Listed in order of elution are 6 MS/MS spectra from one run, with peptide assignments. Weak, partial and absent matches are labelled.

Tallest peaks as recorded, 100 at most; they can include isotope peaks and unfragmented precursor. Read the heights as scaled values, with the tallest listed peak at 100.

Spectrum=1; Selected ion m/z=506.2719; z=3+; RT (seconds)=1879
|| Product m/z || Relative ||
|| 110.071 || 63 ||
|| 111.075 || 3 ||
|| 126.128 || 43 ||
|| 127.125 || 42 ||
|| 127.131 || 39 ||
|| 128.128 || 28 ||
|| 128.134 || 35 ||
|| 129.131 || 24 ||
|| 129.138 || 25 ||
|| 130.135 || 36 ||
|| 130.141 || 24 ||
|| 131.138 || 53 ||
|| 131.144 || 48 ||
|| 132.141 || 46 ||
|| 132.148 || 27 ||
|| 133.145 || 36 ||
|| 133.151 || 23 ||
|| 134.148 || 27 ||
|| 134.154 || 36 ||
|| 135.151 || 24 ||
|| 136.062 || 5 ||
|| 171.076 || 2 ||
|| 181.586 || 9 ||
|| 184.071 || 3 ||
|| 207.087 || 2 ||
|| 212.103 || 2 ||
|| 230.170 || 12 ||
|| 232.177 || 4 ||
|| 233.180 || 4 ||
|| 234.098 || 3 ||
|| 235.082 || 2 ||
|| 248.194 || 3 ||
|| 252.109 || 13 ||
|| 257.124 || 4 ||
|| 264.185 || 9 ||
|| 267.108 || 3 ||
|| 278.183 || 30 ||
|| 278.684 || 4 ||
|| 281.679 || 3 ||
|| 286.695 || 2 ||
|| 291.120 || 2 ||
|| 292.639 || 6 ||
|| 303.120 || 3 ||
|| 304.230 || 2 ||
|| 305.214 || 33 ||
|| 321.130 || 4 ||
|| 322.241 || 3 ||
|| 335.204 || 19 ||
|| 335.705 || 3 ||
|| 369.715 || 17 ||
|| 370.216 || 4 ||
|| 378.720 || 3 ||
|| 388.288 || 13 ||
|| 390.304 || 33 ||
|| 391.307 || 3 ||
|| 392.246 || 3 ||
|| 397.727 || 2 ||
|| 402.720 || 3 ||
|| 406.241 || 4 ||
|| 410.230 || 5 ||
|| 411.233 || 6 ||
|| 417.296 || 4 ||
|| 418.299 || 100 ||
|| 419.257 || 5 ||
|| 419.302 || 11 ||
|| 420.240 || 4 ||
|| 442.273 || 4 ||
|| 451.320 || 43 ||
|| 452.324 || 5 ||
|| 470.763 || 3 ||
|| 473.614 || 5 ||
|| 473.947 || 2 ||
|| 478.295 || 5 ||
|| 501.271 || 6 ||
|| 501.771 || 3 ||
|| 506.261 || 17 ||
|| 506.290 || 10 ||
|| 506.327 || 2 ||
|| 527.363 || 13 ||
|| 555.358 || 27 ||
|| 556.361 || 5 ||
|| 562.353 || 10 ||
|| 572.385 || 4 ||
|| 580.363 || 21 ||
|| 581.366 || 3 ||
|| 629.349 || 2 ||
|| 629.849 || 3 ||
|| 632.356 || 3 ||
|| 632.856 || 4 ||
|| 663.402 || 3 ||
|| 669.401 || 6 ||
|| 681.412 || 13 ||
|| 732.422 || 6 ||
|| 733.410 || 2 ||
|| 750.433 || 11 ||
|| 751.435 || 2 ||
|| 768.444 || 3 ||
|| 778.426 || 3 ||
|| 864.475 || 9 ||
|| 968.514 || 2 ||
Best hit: (tmtpro)-IHNS(ph)TEK(tmtpro) [0.98]
Error: -0.3 ppm; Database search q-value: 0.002; Species: Plasmodium falciparum; Precursor neutral mass: 1515.794 Da; Order taken from the database: none
Ions assigned: 110.071 [immonium H], 111.075 [immonium H isotope], 126.128 [reporter], 127.125 [reporter], 127.131 [reporter], 128.128 [reporter], 128.134 [reporter], 129.131 [reporter], 129.138 [reporter], 130.135 [reporter], 130.141 [reporter], 131.138 [reporter], 131.144 [reporter], 132.141 [reporter], 132.148 [reporter], 133.145 [reporter], 133.151 [reporter], 134.148 [reporter], 134.154 [reporter], 135.151 [reporter], 252.109 [HN internal], 278.183 [b2^2], 278.684 [b2^2 isotope], 281.679 [y2-18^2], 305.214 [cleaved tag], 335.204 [b3^2], 335.705 [b3^2 isotope], 369.715 [b4-98^2], 370.216 [b4-98^2 isotope], 390.304 [a1], 391.307 [a1 isotope], 418.299 [b1], 419.302 [b1 isotope], 420.240 [b5-98^2], 451.320 [y1], 452.324 [y1 isotope], 473.614 [prec-98^3], 473.947 [prec-98^3 isotope], 501.271 [y6-98^2], 501.771 [y6-98^2 isotope], 527.363 [a2], 555.358 [b2], 556.361 [b2 isotope], 562.353 [y2-18], 580.363 [y2], 581.366 [y2 isotope], 663.402 [y3-18], 669.401 [b3], 681.412 [y3], 750.433 [y4-98], 751.435 [y4-98 isotope], 864.475 [y5-98], 968.514 [b6-98]

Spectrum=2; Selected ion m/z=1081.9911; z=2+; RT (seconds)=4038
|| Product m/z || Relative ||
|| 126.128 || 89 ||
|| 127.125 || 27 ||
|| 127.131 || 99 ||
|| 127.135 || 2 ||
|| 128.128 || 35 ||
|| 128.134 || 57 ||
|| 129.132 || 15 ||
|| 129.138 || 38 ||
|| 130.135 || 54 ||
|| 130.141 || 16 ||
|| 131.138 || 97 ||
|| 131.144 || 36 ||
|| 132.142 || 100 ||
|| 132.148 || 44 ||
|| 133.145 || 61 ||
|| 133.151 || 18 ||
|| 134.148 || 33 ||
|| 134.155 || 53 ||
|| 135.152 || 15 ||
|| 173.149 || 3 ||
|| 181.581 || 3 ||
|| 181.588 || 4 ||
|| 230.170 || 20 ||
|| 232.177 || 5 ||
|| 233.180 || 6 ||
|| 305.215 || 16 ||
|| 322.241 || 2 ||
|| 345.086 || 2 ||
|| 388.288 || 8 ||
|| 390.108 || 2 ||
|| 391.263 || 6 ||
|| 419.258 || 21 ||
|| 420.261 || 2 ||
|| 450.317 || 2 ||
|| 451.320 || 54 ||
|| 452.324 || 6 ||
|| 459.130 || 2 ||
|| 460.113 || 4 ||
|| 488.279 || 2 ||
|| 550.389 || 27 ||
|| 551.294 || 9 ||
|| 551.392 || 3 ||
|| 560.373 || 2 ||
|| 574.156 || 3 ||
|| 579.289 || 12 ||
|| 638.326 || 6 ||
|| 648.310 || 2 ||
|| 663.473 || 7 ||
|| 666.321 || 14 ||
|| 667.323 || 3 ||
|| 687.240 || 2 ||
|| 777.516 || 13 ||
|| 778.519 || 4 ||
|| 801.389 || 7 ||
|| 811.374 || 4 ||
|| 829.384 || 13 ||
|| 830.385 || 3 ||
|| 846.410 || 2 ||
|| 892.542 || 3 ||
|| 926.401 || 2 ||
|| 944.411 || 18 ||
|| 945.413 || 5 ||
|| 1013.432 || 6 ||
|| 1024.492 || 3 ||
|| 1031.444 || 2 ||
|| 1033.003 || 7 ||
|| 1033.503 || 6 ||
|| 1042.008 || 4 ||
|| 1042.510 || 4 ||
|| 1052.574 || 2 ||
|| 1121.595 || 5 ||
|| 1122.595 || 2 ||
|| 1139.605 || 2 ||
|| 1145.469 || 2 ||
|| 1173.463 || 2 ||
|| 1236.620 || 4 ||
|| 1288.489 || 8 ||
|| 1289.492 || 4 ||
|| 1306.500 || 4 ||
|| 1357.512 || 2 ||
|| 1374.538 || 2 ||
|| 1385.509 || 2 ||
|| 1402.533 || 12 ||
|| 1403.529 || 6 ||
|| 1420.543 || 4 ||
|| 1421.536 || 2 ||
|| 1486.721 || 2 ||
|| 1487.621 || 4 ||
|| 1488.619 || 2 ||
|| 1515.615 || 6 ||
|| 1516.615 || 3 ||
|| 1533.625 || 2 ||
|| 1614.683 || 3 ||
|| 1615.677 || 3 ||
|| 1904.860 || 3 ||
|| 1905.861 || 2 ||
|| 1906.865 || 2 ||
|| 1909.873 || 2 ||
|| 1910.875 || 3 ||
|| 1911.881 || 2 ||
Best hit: (tmtpro)-NC(cam)SYDS(ph)C(cam)DNIVK(tmtpro) [0.99]
Error: +0.3 ppm; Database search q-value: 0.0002; Species: Plasmodium falciparum; Precursor neutral mass: 2161.968 Da; Order taken from the database: none
Ions assigned: 126.128 [reporter], 127.125 [reporter], 127.131 [reporter], 127.135 [reporter], 128.128 [reporter], 128.134 [reporter], 129.132 [reporter], 129.138 [reporter], 130.135 [reporter], 130.141 [reporter], 131.138 [reporter], 131.144 [reporter], 132.142 [reporter], 132.148 [reporter], 133.145 [reporter], 133.151 [reporter], 134.148 [reporter], 134.155 [reporter], 135.152 [reporter], 305.215 [cleaved tag], 390.108 [C(cam)DN internal], 391.263 [a1], 419.258 [b1], 420.261 [b1 isotope], 451.320 [y1], 452.324 [y1 isotope], 550.389 [y2], 551.294 [a2], 551.392 [y2 isotope], 579.289 [b2], 638.326 [a3], 648.310 [b3-18], 663.473 [y3], 666.321 [b3], 667.323 [b3 isotope], 777.516 [y4], 778.519 [y4 isotope], 801.389 [a4], 811.374 [b4-18], 829.384 [b4], 830.385 [b4 isotope], 892.542 [y5], 926.401 [b5-18], 944.411 [b5], 945.413 [b5 isotope], 1013.432 [b6-98], 1033.003 [prec-98^2], 1033.503 [prec-98^2 isotope], 1052.574 [y6], 1121.595 [y7-98], 1122.595 [y7-98 isotope], 1173.463 [b7-98], 1236.620 [y8-98], 1288.489 [b8-98], 1289.492 [b8-98 isotope], 1402.533 [b9-98], 1403.529 [b9-98 isotope], 1486.721 [y10-98], 1515.615 [b10-98], 1516.615 [b10-98 isotope], 1614.683 [b11-98], 1615.677 [b11-98 isotope]

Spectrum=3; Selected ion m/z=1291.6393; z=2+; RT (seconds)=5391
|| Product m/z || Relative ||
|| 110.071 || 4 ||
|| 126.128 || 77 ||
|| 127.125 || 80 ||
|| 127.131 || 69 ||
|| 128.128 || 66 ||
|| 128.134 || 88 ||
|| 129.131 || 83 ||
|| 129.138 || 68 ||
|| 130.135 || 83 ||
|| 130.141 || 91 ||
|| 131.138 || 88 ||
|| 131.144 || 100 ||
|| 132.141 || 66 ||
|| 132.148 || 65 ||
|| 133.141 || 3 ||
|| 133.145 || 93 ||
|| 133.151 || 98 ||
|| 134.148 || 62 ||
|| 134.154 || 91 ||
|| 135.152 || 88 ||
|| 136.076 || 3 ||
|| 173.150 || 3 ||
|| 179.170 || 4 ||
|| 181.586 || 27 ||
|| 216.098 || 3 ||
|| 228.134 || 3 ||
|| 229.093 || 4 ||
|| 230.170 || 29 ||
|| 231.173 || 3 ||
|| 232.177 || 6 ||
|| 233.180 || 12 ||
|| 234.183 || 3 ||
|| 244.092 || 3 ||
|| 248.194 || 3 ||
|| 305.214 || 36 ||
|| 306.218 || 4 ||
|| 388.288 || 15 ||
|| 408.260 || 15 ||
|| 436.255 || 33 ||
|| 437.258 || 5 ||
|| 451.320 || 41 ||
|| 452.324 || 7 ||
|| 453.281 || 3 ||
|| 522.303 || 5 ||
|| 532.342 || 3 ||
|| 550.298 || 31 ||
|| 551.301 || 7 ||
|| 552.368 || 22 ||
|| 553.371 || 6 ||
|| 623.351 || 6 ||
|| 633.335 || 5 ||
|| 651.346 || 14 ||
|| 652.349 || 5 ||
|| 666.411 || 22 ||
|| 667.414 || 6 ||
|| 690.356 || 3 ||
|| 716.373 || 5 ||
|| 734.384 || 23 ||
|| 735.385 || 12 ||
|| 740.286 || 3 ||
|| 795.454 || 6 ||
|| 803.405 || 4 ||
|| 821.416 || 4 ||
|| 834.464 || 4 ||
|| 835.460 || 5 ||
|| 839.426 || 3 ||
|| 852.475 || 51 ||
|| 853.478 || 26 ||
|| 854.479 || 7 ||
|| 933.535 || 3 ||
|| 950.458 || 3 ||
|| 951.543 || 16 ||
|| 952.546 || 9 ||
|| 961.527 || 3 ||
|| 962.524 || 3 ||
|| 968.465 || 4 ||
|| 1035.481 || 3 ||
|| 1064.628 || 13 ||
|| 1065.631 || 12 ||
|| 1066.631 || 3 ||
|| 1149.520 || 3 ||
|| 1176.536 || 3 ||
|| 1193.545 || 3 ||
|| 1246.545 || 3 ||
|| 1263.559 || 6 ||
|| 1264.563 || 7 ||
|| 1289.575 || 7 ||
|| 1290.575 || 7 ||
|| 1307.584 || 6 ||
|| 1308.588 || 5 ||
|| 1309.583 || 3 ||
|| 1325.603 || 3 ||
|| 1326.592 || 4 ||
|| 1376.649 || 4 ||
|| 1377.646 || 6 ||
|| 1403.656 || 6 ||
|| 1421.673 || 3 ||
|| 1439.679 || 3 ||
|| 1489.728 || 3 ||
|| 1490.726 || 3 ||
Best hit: (tmtpro)-MNTTS(ph)EENNILVGENTK(tmtpro) [0.50] or (tmtpro)-MNTT(ph)SEENNILVGENTK(tmtpro) [0.50]
Species: Plasmodium falciparum; Precursor neutral mass: 2581.264 Da
Ions assigned, assuming the first: 126.128 [reporter], 127.125 [reporter], 127.131 [reporter], 128.128 [reporter], 128.134 [reporter], 129.131 [reporter], 129.138 [reporter], 130.135 [reporter], 130.141 [reporter], 131.138 [reporter], 131.144 [reporter], 132.141 [reporter], 132.148 [reporter], 133.141 [reporter], 133.145 [reporter], 133.151 [reporter], 134.148 [reporter], 134.154 [reporter], 135.152 [reporter], 216.098 [NT internal], 228.134 [NI internal], 229.093 [NN internal], 244.092 [EN internal], 305.214 [cleaved tag], 306.218 [cleaved tag isotope], 408.260 [a1], 436.255 [b1], 437.258 [b1 isotope], 451.320 [y1], 452.324 [y1 isotope], 522.303 [a2], 550.298 [b2], 551.301 [b2 isotope], 552.368 [y2], 553.371 [y2 isotope], 623.351 [a3], 633.335 [b3-18], 651.346 [b3], 652.349 [b3 isotope], 666.411 [y3], 667.414 [y3 isotope], 734.384 [b4-18], 735.385 [b4-18 isotope], 795.454 [y4], 821.416 [b5-98], 834.464 [y5-18], 852.475 [y5], 853.478 [y5 isotope], 854.479 [y5 2nd isotope], 933.535 [y6-18], 950.458 [b6-98], 951.543 [y6], 952.546 [y6 isotope], 1064.628 [y7], 1065.631 [y7 isotope], 1066.631 [y7 2nd isotope], 1193.545 [b8-98], 1307.584 [b9-98], 1308.588 [b9-98 isotope], 1309.583 [b9-98 2nd isotope]

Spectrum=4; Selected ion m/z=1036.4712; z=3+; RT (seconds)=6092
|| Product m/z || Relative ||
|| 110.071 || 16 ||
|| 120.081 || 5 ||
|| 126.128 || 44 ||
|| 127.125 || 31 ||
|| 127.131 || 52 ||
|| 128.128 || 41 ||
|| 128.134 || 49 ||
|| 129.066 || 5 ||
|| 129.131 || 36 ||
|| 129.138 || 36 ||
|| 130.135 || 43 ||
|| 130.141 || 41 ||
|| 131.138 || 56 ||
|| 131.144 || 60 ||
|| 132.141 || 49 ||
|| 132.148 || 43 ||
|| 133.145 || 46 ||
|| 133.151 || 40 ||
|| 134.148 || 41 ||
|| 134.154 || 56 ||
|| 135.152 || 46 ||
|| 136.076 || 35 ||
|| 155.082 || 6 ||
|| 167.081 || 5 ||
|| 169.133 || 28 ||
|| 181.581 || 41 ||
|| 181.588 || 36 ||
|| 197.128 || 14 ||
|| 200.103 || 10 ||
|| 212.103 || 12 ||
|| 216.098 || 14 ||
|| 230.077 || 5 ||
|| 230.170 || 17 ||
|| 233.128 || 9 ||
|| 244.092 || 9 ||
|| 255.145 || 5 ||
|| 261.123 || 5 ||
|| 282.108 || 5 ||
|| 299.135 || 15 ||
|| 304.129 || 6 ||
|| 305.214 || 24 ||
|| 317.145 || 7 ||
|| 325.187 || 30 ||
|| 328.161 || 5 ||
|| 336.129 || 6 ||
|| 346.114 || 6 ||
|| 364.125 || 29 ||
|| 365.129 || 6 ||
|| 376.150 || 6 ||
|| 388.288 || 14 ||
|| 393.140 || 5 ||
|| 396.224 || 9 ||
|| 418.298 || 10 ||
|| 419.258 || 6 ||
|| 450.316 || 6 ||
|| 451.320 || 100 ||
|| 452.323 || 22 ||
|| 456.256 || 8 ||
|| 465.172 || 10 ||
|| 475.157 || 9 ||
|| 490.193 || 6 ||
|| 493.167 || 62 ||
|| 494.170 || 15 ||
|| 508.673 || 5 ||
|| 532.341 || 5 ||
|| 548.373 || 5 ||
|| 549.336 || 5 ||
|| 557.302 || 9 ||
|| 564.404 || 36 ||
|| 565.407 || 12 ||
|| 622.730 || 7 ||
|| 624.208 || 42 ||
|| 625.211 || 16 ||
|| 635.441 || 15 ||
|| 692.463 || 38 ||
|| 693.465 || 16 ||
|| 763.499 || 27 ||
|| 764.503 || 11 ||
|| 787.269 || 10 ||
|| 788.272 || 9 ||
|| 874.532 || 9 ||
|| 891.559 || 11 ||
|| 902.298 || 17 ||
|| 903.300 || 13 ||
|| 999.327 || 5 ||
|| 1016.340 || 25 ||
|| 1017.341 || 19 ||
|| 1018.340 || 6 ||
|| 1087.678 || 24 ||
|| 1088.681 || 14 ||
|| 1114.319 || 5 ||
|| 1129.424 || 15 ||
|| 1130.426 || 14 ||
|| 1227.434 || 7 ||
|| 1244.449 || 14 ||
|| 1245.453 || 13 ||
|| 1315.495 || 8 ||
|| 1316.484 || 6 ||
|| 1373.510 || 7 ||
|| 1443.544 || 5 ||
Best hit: (ac)-S(ph)DHEMYDNIDAGASQTYPVQAGAIK(tmtpro) [0.99]
Error: +0.1 ppm; Species: Plasmodium falciparum; Precursor neutral mass: 3106.392 Da; Order taken from the database: S1-N8, I9-Y17, P18-V19
Ions assigned: 110.071 [immonium H], 126.128 [reporter], 127.125 [reporter], 127.131 [reporter], 128.128 [reporter], 128.134 [reporter], 129.066 [AG internal], 129.131 [reporter], 129.138 [reporter], 130.135 [reporter], 130.141 [reporter], 131.138 [reporter], 131.144 [reporter], 132.141 [reporter], 132.148 [reporter], 133.145 [reporter], 133.151 [reporter], 134.148 [reporter], 134.154 [reporter], 135.152 [reporter], 136.076 [immonium Y], 169.133 [PV-28 internal], 197.128 [PV internal], 200.103 [QA internal], 216.098 [SQ internal], 230.077 [DN internal], 233.128 [YP-28 internal], 244.092 [DAG internal], 261.123 [YP internal], 299.135 [SQT-18 internal], 305.214 [cleaved tag], 317.145 [SQT internal], 325.187 [PVQ internal], 328.161 [QAGA internal], 364.125 [b3-98], 365.129 [b3-98 isotope], 393.140 [YDN internal], 396.224 [PVQA internal], 451.320 [y1], 452.323 [y1 isotope], 493.167 [b4-98], 494.170 [b4-98 isotope], 508.673 [b8-98^2], 564.404 [y2], 565.407 [y2 isotope], 622.730 [b10-98^2], 624.208 [b5-98], 625.211 [b5-98 isotope], 635.441 [y3], 692.463 [y4], 693.465 [y4 isotope], 763.499 [y5], 764.503 [y5 isotope], 787.269 [b6-98], 788.272 [b6-98 isotope], 874.532 [y6-17], 891.559 [y6], 902.298 [b7-98], 903.300 [b7-98 isotope], 1016.340 [b8-98], 1017.341 [b8-98 isotope], 1018.340 [b8-98 2nd isotope], 1087.678 [y8], 1088.681 [y8 isotope], 1114.319 [b8], 1129.424 [b9-98], 1130.426 [b9-98 isotope], 1244.449 [b10-98], 1245.453 [b10-98 isotope], 1315.495 [b11-98], 1443.544 [b13-98]

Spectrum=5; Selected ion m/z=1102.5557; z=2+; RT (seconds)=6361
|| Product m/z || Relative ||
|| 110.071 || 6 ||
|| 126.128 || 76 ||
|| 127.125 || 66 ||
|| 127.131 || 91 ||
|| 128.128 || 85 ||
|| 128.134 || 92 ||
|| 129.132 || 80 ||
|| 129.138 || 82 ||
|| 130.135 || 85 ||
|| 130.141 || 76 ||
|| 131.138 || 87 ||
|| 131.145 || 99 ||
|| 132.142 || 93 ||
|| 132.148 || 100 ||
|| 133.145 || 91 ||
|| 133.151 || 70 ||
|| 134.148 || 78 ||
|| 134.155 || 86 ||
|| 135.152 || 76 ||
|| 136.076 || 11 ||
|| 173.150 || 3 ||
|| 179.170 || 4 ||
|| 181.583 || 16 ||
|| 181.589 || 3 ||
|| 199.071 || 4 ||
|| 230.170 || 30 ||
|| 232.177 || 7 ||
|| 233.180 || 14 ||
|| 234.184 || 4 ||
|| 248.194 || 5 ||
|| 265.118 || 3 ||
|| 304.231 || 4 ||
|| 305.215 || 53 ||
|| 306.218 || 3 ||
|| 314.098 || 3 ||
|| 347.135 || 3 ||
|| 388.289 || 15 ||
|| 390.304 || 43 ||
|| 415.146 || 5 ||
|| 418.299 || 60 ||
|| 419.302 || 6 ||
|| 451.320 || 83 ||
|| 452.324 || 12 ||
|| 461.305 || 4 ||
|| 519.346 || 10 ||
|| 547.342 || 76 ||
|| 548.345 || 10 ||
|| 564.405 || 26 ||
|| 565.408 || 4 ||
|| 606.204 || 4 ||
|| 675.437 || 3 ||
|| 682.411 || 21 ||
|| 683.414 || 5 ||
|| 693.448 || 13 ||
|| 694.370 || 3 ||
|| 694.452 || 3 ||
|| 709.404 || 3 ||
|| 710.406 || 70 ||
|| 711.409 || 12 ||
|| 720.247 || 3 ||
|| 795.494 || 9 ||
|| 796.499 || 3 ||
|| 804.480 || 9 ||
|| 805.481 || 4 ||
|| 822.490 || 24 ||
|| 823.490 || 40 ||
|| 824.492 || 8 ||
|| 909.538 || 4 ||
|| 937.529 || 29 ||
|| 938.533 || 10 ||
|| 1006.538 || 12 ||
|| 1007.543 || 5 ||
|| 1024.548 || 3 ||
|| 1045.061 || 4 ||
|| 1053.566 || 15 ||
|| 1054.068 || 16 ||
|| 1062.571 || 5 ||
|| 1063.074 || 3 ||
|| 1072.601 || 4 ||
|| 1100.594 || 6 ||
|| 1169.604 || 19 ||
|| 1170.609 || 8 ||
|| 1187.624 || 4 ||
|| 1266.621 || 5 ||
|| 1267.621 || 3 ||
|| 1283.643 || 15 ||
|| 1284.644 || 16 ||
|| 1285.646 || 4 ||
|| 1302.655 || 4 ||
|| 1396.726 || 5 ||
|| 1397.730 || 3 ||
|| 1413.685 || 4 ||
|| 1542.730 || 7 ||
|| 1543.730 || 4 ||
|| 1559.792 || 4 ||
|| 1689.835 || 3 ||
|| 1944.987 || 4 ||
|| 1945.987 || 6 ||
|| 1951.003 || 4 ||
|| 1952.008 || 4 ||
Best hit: (tmtpro)-IEYINYS(ph)DEEIK(tmtpro) [0.99]
Error: +1.0 ppm; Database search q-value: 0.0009; Species: Plasmodium falciparum; Precursor neutral mass: 2203.097 Da; Order taken from the database: S7-D8
Ions assigned: 126.128 [reporter], 127.125 [reporter], 127.131 [reporter], 128.128 [reporter], 128.134 [reporter], 129.132 [reporter], 129.138 [reporter], 130.135 [reporter], 130.141 [reporter], 131.138 [reporter], 131.145 [reporter], 132.142 [reporter], 132.148 [reporter], 133.145 [reporter], 133.151 [reporter], 134.148 [reporter], 134.155 [reporter], 135.152 [reporter], 136.076 [immonium Y], 305.215 [cleaved tag], 306.218 [cleaved tag isotope], 390.304 [a1], 418.299 [b1], 419.302 [b1 isotope], 451.320 [y1], 452.324 [y1 isotope], 519.346 [a2], 547.342 [b2], 548.345 [b2 isotope], 564.405 [y2], 565.408 [y2 isotope], 675.437 [y3-18], 682.411 [a3], 683.414 [a3 isotope], 693.448 [y3], 694.452 [y3 isotope], 710.406 [b3], 711.409 [b3 isotope], 795.494 [a4], 796.499 [a4 isotope], 804.480 [y4-18], 805.481 [y4-18 isotope], 822.490 [y4], 823.490 [b4], 824.492 [b4 isotope], 909.538 [a5], 937.529 [b5], 938.533 [b5 isotope], 1006.538 [y6-98], 1007.543 [y6-98 isotope], 1053.566 [prec-98^2], 1054.068 [prec-98^2 isotope], 1072.601 [a6], 1100.594 [b6], 1283.643 [y8-98], 1284.644 [b8-98], 1285.646 [b8-98 isotope], 1396.726 [y9-98], 1397.730 [y9-98 isotope], 1413.685 [b9-98], 1542.730 [b10-98], 1543.730 [b10-98 isotope], 1559.792 [y10-98]

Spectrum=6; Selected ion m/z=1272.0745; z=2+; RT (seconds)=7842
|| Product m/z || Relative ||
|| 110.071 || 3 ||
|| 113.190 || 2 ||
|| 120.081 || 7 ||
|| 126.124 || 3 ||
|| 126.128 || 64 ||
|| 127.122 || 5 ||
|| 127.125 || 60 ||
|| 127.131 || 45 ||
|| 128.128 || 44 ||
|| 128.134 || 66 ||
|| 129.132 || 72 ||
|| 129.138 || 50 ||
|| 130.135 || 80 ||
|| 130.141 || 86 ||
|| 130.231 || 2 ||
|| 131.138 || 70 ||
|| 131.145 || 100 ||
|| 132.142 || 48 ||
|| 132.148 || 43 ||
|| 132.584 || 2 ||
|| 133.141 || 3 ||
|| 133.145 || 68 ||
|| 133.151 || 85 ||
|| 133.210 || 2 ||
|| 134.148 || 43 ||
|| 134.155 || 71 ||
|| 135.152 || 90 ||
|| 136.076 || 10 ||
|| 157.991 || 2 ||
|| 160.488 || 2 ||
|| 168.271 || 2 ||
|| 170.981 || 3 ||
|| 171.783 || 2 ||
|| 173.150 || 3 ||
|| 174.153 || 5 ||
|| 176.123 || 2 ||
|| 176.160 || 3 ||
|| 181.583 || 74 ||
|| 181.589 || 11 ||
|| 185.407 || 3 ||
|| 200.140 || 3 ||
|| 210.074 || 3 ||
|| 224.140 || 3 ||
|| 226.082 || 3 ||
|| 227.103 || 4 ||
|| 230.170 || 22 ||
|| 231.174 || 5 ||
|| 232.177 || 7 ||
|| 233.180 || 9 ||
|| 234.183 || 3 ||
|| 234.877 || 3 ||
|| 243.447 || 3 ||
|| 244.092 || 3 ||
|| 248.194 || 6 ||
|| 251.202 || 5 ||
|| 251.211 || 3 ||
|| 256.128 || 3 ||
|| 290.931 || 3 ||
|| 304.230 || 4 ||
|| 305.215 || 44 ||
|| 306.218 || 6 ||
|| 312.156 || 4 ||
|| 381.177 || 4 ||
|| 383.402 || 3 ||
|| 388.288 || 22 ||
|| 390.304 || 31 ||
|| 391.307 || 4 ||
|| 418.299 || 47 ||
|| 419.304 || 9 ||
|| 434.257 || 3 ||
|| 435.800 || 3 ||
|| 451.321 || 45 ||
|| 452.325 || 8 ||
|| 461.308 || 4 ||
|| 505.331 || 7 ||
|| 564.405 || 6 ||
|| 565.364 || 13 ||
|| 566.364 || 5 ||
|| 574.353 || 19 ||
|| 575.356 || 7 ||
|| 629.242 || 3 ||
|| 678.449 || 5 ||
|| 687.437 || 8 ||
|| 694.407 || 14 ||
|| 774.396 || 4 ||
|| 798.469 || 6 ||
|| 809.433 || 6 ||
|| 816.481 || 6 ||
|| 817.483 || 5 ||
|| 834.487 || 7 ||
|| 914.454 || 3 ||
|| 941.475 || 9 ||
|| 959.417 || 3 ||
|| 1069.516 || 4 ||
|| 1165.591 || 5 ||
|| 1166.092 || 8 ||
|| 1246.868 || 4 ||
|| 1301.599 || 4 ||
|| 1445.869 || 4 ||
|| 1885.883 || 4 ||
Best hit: (tmtpro)-ISS(ph)IEMVS(ph)YEMDENK(tmtpro) [0.98]
Error: +2.9 ppm; Species: Plasmodium falciparum; Precursor neutral mass: 2542.134 Da; Order taken from the database: S3-E5, M6-Y9, E10-M11
Ions assigned: 126.124 [reporter], 126.128 [reporter], 127.122 [reporter], 127.125 [reporter], 127.131 [reporter], 128.128 [reporter], 128.134 [reporter], 129.132 [reporter], 129.138 [reporter], 130.135 [reporter], 130.141 [reporter], 131.138 [reporter], 131.145 [reporter], 132.142 [reporter], 132.148 [reporter], 133.141 [reporter], 133.145 [reporter], 133.151 [reporter], 134.148 [reporter], 134.155 [reporter], 135.152 [reporter], 136.076 [immonium Y], 305.215 [cleaved tag], 306.218 [cleaved tag isotope], 390.304 [a1], 391.307 [a1 isotope], 418.299 [b1], 419.304 [b1 isotope], 451.321 [y1], 452.325 [y1 isotope], 505.331 [b2], 565.364 [y2], 566.364 [y2 isotope], 574.353 [b3-98], 575.356 [b3-98 isotope], 687.437 [b4-98], 694.407 [y3], 809.433 [y4], 816.481 [b5-98], 817.483 [b5-98 isotope], 914.454 [b5], 1069.516 [y6], 1301.599 [y8-98]

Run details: Sample: Plasmodium falciparum 3D7. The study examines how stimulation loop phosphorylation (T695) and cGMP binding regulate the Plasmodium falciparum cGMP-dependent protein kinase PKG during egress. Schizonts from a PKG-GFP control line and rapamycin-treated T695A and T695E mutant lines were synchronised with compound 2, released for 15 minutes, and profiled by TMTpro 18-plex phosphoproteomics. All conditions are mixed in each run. Sample conditions: strain: 3D7; material: schizonts; treatment: compound 2 for 2 h then washout for 15 min; extract: phosphopeptides (SMOAC TiO2 and Fe-NTA), high pH reversed-phase fraction; tmt mix: PKG-GFP control, pkg T695A and pkg T695E lines (rapamycin treated), 3 biological x 2 technical replicates; fraction: 4. Protease used: trypsin. Setup: Orbitrap Eclipse, HCD.